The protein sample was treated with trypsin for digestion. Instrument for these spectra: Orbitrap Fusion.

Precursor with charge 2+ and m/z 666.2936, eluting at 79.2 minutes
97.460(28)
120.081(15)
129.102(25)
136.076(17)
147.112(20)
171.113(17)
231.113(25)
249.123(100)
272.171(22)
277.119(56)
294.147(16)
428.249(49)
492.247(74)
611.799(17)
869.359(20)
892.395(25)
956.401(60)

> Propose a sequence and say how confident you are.
EFVSDFDPTM(+15.99)K, 0.99

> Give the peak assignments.
120.081 (immonium F), 129.102 (y1-H2O+), 147.112 (y1+), 249.123 (a2+), 277.119 (b2+), 294.147 (y2+), 428.249 (y4-CH4SO+), 492.247 (y4+), 869.359 (y7+), 956.401 (y8+)